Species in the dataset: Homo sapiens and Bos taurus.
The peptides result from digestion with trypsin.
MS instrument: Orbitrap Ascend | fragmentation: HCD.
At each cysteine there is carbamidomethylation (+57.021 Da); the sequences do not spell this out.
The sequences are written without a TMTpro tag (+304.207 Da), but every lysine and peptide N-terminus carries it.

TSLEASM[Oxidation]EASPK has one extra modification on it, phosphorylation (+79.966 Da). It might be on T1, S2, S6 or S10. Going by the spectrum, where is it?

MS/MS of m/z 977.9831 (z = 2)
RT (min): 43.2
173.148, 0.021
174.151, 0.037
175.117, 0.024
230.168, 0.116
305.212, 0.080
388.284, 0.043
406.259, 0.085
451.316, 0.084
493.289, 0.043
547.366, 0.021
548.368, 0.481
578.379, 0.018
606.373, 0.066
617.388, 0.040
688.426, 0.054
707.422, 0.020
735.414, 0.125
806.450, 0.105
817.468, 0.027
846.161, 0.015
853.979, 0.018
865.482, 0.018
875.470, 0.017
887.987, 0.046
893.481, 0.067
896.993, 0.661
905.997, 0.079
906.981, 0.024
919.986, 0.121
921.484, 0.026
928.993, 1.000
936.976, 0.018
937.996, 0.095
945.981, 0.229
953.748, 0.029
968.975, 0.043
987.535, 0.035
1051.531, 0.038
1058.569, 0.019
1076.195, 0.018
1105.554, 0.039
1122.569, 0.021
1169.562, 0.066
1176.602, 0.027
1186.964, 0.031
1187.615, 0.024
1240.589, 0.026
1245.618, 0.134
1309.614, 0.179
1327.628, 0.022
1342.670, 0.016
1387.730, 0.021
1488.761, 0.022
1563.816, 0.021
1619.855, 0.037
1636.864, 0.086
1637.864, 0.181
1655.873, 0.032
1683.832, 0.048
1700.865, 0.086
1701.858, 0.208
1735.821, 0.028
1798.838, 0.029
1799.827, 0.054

b6 at 893.481, b8 at 1169.562 and b9 at 1240.589 can be explained by S10 but not by S6. Compatible with b4 at 735.414, b5 at 806.450 and b6 at 893.481: S10. Not compatible: S2. The evidence from b1 at 406.259, b4 at 735.414 and b5 at 806.450 fits S10 and not T1. S10 carries the modification: TSLEASM[Oxidation]EAS[Phospho]PK.

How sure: 0.99
Interpreted peaks: {"305.212": "cleaved tag", "406.259": "b1", "451.316": "y1", "493.289": "b2", "548.368": "y2", "578.379": "a3", "606.373": "b3", "617.388": "y3-H3PO4", "688.426": "y4-H3PO4", "707.422": "a4", "735.414": "b4", "806.450": "b5", "817.468": "y5-H3PO4", "865.482": "a6", "875.470": "b6-H2O", "893.481": "b6", "928.993": "precursor-H3PO4++", "945.981": "precursor-CH4SO++", "968.975": "precursor-H2O++", "1051.531": "y7-H3PO4", "1105.554": "b8-CH4SO", "1122.569": "y8-H3PO4", "1169.562": "b8", "1176.602": "b9-CH4SO", "1240.589": "b9", "1309.614": "b10-H3PO4"}